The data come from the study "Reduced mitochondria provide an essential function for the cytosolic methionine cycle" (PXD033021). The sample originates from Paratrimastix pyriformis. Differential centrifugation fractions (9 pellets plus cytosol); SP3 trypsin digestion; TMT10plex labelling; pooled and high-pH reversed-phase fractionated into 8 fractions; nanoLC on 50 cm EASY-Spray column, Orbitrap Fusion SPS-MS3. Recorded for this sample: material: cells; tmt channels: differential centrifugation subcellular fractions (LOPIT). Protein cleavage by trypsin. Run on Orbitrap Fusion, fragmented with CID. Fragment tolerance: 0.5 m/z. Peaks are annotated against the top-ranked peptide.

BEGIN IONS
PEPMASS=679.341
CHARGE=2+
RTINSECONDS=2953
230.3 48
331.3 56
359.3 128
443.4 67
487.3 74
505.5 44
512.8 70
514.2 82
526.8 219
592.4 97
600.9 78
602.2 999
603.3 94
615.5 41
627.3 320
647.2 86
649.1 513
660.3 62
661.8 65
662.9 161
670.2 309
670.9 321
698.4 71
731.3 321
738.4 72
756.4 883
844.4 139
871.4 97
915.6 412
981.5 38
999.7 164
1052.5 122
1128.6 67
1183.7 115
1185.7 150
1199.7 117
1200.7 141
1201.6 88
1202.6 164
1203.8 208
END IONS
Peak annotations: 331.3 a1+; 359.3 b1+; 443.4 y3+; 487.3 b2+; 514.2 y4+; 526.8 b7++; 592.4 b8++; 602.2 b3+; 603.3 b3+ M+1; 627.3 y5+; 670.2 p-H2O++; 731.3 b4+; 738.4 y6-H2O+; 756.4 y6+; 844.4 b5+; 871.4 y7+; 915.6 b6+; 981.5 y8-H2O+; 999.7 y8+; 1052.5 b7+; 1183.7 b8+
Potential peptides:
* (+229.16)-EQDELAHMR	99%
Mods: a TMT 6/10/11-plex tag on the N-terminus | Chemical formula: C53[13C]4H93N16[15N]O19S | Share of listed intensity explained: 66% | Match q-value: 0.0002 | Protein match: Cytosolic iron-sulfur protein assembly protein CIAO1 homolog (PAPYR_1294, A0ABQ8USK4)